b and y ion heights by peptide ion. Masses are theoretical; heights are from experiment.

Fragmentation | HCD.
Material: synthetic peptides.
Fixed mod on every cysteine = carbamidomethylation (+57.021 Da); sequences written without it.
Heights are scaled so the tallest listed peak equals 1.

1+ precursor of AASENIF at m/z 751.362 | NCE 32
pic 143.081 / 0.350 [b2]
pic 230.114 / 0.500 [b3]
pic 359.156 / 0.410 [b4]
pic 473.199 / 1.000 [b5]
pic 586.283 / 0.780 [b6]

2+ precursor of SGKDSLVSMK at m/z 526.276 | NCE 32
pic 145.061 / 0.090 [b2]
pic 147.113 / 0.840 [y1]
pic 273.156 / 0.090 [b3]
pic 278.153 / 0.260 [y2]
pic 365.185 / 0.550 [y3]
pic 387.703 / 0.030 [b8^2]
pic 388.183 / 0.200 [b4]
pic 454.250 / 0.430 [y8^2]
pic 464.254 / 0.200 [y4]
pic 475.215 / 0.080 [b5]
pic 482.760 / 0.400 [y9^2]
pic 577.338 / 0.100 [y5]
pic 588.299 / 0.190 [b6]
pic 664.370 / 0.410 [y6]
pic 774.399 / 0.160 [b8]
pic 779.397 / 1.000 [y7]
pic 905.440 / 0.110 [b9]
pic 907.492 / 0.090 [y8]
pic 964.513 / 0.020 [y9]

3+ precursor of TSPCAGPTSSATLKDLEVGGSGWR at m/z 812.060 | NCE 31
pic 175.119 / 0.130 [y1]
pic 189.087 / 0.160 [b2]
pic 286.140 / 0.020 [b3]
pic 361.198 / 0.010 [y2]
pic 418.220 / 0.040 [y3]
pic 446.170 / 0.020 [b4]
pic 505.252 / 0.030 [y4]
pic 517.208 / 0.020 [b5]
pic 562.273 / 0.120 [y5]
pic 574.229 / 0.020 [b6]
pic 602.309 / 0.130 [y11^2]
pic 619.295 / 0.560 [y6]
pic 658.852 / 0.050 [y12^2]
pic 671.282 / 0.040 [b7]
pic 709.375 / 0.040 [y13^2]
pic 718.363 / 0.490 [y7]
pic 744.894 / 0.030 [y14^2]
pic 788.410 / 0.070 [y15^2]
pic 831.926 / 0.110 [y16^2]
pic 847.406 / 0.410 [y8]
pic 882.450 / 0.040 [y17^2]
pic 930.976 / 0.350 [y18^2]
pic 959.487 / 0.680 [y19^2]
pic 960.490 / 0.710 [y9]
pic 995.005 / 0.670 [y20^2]
pic 1075.021 / 0.370 [y21^2]
pic 1075.517 / 1.000 [y10]
pic 1123.547 / 0.250 [y22^2]
pic 1203.612 / 0.310 [y11]
pic 1316.696 / 0.120 [y12]
pic 1417.743 / 0.110 [y13]
pic 1488.781 / 0.050 [y14]
pic 1575.812 / 0.050 [y15]
pic 1662.845 / 0.040 [y16]

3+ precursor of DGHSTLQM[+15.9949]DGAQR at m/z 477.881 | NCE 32
pic 173.056 / 0.020 [b2]
pic 175.119 / 0.180 [y1]
pic 303.178 / 0.190 [y2]
pic 306.143 / 0.070 [b6^2]
pic 310.115 / 0.220 [b3]
pic 347.153 / 0.060 [y6^2]
pic 370.172 / 0.140 [b7^2]
pic 374.215 / 0.220 [y3]
pic 397.147 / 0.110 [b4]
pic 411.182 / 0.020 [y7^2]
pic 431.236 / 1.000 [y4]
pic 443.690 / 0.040 [b8^2]
pic 498.194 / 0.340 [b5]
pic 546.263 / 0.970 [y5]
pic 611.278 / 0.430 [b6]
pic 630.294 / 0.100 [y11^2]
pic 693.298 / 0.410 [y6]
pic 739.337 / 0.250 [b7]
pic 821.357 / 0.030 [y7]

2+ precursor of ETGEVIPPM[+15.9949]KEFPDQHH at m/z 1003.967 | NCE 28
pic 156.077 / 0.250 [y1]
pic 231.098 / 0.020 [b2]
pic 288.119 / 0.070 [b3]
pic 293.136 / 0.080 [y2]
pic 417.162 / 0.230 [b4]
pic 421.194 / 0.120 [y3]
pic 516.230 / 0.460 [b5]
pic 629.314 / 0.220 [b6]
pic 633.274 / 0.160 [y5]
pic 641.288 / 0.020 [y10^2]
pic 689.814 / 1.000 [y11^2]
pic 726.367 / 0.020 [b7]
pic 746.356 / 0.140 [y12^2]
pic 780.342 / 0.090 [y6]
pic 860.412 / 0.020 [y14^2]
pic 888.922 / 0.030 [y15^2]
pic 909.385 / 0.040 [y7]
pic 926.433 / 0.120 [b16^2]
pic 939.446 / 0.030 [y16^2]
pic 1037.480 / 0.040 [y8]
pic 1227.593 / 0.030 [b11]
pic 1281.568 / 0.090 [y10]
pic 1374.661 / 0.040 [b12]
pic 1378.621 / 0.800 [y11]
pic 1491.705 / 0.040 [y12]
pic 1586.741 / 0.040 [b14]
pic 1714.799 / 0.020 [b15]

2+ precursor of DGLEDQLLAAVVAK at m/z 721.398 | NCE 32
pic 147.113 / 0.190 [y1]
pic 173.056 / 0.170 [b2]
pic 218.150 / 0.440 [y2]
pic 286.140 / 0.680 [b3]
pic 317.218 / 0.560 [y3]
pic 415.182 / 0.220 [b4]
pic 416.287 / 0.340 [y4]
pic 487.324 / 0.400 [y5]
pic 530.209 / 0.120 [b5]
pic 558.361 / 0.780 [y6]
pic 658.268 / 0.110 [b6]
pic 671.445 / 1.000 [y7]
pic 771.352 / 0.130 [b7]
pic 784.529 / 0.630 [y8]
pic 884.436 / 0.040 [b8]
pic 912.588 / 0.300 [y9]
pic 955.473 / 0.040 [b9]
pic 1026.510 / 0.040 [b10]
pic 1027.615 / 0.730 [y10]
pic 1125.579 / 0.010 [b11]
pic 1156.657 / 0.470 [y11]
pic 1269.741 / 0.010 [y12]

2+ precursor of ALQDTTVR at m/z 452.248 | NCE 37
pic 175.119 / 1.000 [y1]
pic 185.128 / 0.240 [b2]
pic 274.187 / 0.260 [y2]
pic 313.187 / 0.010 [b3]
pic 375.235 / 0.280 [y3]
pic 476.283 / 0.840 [y4]
pic 591.310 / 0.770 [y5]
pic 719.368 / 0.730 [y6]
pic 832.452 / 0.030 [y7]

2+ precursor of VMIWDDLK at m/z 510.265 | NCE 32
pic 147.113 / 0.100 [y1]
pic 231.116 / 0.520 [b2]
pic 260.197 / 0.300 [y2]
pic 344.200 / 0.030 [b3]
pic 375.224 / 0.170 [y3]
pic 395.211 / 0.050 [y6^2]
pic 490.251 / 0.230 [y4]
pic 676.330 / 0.720 [y5]
pic 789.414 / 1.000 [y6]
pic 920.455 / 0.300 [y7]

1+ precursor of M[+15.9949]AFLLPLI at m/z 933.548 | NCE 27
pic 219.080 / 0.180 [b2]
pic 245.186 / 0.030 [y2]
pic 342.239 / 0.450 [y3]
pic 366.148 / 0.610 [b3]
pic 455.323 / 0.210 [y4]
pic 479.232 / 1.000 [b4]
pic 592.316 / 0.630 [b5]
pic 689.369 / 0.090 [b6]
pic 802.453 / 0.050 [b7]

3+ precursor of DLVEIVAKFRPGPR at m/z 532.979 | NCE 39
pic 175.119 / 0.080 [y1]
pic 229.118 / 0.800 [b2]
pic 272.172 / 0.010 [y2]
pic 328.187 / 0.080 [b3]
pic 329.193 / 0.020 [y3]
pic 365.211 / 0.020 [y6^2]
pic 426.246 / 0.170 [y4]
pic 429.259 / 0.060 [y7^2]
pic 457.229 / 0.030 [b4]
pic 464.777 / 0.200 [y8^2]
pic 514.312 / 0.380 [y9^2]
pic 570.854 / 0.580 [y10^2]
pic 582.347 / 0.010 [y5]
pic 635.375 / 1.000 [y11^2]
pic 669.382 / 0.010 [b6]
pic 684.909 / 0.590 [y12^2]
pic 729.415 / 0.020 [y6]
pic 857.510 / 0.010 [y7]
pic 868.514 / 0.010 [b8]
pic 928.548 / 0.020 [y8]
pic 1027.616 / 0.010 [y9]

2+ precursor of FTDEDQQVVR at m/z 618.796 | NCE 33
pic 175.119 / 0.200 [y1]
pic 249.123 / 0.190 [b2]
pic 274.187 / 0.160 [y2]
pic 364.150 / 0.050 [b3]
pic 373.256 / 0.130 [y3]
pic 493.193 / 0.020 [b4]
pic 501.314 / 0.160 [y4]
pic 545.262 / 0.010 [y9^2]
pic 608.220 / 0.020 [b5]
pic 629.373 / 0.340 [y5]
pic 736.278 / 0.010 [b6]
pic 744.400 / 0.360 [y6]
pic 864.337 / 0.010 [b7]
pic 873.442 / 0.320 [y7]
pic 988.469 / 1.000 [y8]
pic 1089.517 / 0.310 [y9]

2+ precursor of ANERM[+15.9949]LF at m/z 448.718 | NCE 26
pic 166.086 / 1.000 [y1]
pic 186.087 / 0.300 [b2]
pic 279.170 / 0.120 [y2]
pic 309.637 / 0.230 [b5^2]
pic 315.130 / 0.040 [b3]
pic 366.179 / 0.110 [b6^2]
pic 413.200 / 0.150 [y6^2]
pic 471.231 / 0.060 [b4]
pic 582.307 / 0.230 [y4]
pic 618.266 / 0.410 [b5]
pic 711.349 / 0.600 [y5]
pic 731.350 / 0.920 [b6]
pic 825.392 / 0.200 [y6]

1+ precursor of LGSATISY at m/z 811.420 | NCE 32
pic 171.113 / 0.214 [b2]
pic 182.081 / 0.143 [y1]
pic 258.145 / 0.500 [b3]
pic 269.113 / 0.893 [y2]
pic 329.182 / 0.286 [b4]
pic 382.197 / 0.107 [y3]
pic 430.230 / 1.000 [b5]
pic 483.245 / 0.071 [y4]
pic 543.314 / 0.179 [b6]
pic 630.346 / 0.071 [b7]

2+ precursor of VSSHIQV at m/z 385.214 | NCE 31
pic 118.086 / 0.970 [y1]
pic 187.108 / 0.283 [b2]
pic 246.145 / 0.172 [y2]
pic 326.674 / 0.040 [b6^2]
pic 359.229 / 0.192 [y3]
pic 411.199 / 0.727 [b4]
pic 496.288 / 0.646 [y4]
pic 524.283 / 0.394 [b5]
pic 583.320 / 0.283 [y5]
pic 652.341 / 0.252 [b6]
pic 670.352 / 1.000 [y6]